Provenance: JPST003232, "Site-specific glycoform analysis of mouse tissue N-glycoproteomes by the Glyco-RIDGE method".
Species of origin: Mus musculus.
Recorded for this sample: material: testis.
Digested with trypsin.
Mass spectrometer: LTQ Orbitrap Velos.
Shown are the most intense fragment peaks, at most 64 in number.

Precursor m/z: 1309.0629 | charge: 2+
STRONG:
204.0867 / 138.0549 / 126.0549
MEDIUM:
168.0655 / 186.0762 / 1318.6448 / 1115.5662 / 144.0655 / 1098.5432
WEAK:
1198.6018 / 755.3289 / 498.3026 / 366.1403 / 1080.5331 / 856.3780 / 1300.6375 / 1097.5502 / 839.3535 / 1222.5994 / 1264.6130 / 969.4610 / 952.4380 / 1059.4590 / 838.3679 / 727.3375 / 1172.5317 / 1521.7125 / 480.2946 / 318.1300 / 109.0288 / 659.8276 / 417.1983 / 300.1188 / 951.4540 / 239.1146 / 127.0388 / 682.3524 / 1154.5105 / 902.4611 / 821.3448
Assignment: STEVSN[+1501.5553]HTLK - probable
Modifications: an N-glycan of composition HexNAc5Hex3 on N6
Elemental formula: C104H173N19O58
Source protein: Angiotensin-converting enzyme (Ace, P09470)
Location: 695-704
Organism: Mus musculus
Order not shown by the fragments: S1-E3, S5-N6
Fragment annotation: {"498.3026": "y4", "318.1300": "b3 +STE", "417.1983": "b4 +V", "755.3289": "b7 +SNH", "856.3780": "b8 +T", "969.4610": "b9 +L", "480.2946": "y4-H2O", "682.3524": "y6-NH3", "300.1188": "b3-H2O", "838.3679": "b8-H2O", "839.3535": "b8-NH3", "951.4540": "b9-H2O", "952.4380": "b9-NH3", "727.3375": "a7", "138.0549": "HexNAc fragment", "144.0655": "HexNAc fragment", "168.0655": "HexNAc-2H2O", "186.0762": "HexNAc-H2O", "204.0867": "HexNAc", "366.1403": "HexHexNAc", "659.8276": "Y1^2+", "1115.5662": "Y0", "1318.6448": "Y1", "1521.7125": "Y2", "239.1146": "internal HT"}